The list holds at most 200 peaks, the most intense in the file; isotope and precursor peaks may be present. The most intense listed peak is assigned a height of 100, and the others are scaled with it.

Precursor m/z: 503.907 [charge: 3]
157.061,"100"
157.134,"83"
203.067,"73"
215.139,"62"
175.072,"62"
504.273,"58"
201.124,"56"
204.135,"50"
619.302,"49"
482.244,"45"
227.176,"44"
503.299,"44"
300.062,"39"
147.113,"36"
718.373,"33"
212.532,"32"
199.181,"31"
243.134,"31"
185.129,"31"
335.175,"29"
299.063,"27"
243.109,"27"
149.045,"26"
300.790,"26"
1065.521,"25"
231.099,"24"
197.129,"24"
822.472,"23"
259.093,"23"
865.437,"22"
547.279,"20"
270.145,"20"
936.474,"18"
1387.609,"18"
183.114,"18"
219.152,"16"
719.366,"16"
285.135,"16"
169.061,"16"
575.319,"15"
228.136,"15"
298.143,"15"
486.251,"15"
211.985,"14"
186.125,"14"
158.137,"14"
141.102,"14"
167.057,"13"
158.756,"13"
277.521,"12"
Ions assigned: {"147.11": "y1", "204.14": "y2", "335.18": "y3", "482.24": "y4", "619.30": "y5", "718.37": "y6", "865.44": "y7", "936.47": "y8", "1065.52": "y9", "203.07": "b2", "186.13": "y2-H2O", "298.14": "b3-H2O", "175.07": "a2"}
Ranking: {"SDLEEAFVHFMGK": "firm, 99%"}
Molecular formula: C68H100N16O21S
Theoretical neutral mass: 1508.6970 Da
Bonds covered: 10 of 12
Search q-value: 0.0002
Taxon: Rattus norvegicus
Observed mass: 1508.699 Da
Order not shown by the fragments: S1-D2, L3-E4

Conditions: Material from Rattus norvegicus was analysed. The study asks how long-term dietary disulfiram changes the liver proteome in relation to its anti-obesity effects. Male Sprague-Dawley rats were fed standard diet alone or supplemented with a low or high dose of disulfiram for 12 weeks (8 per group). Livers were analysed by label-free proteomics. Sample conditions: strain: Sprague-Dawley; material: liver; treatment: none (standard diet alone); dose: 0 mg/kg body weight; medium: standard diet; time: 12 weeks. The peptides result from digestion with trypsin. Instrument = Q Exactive; fragmentation = HCD.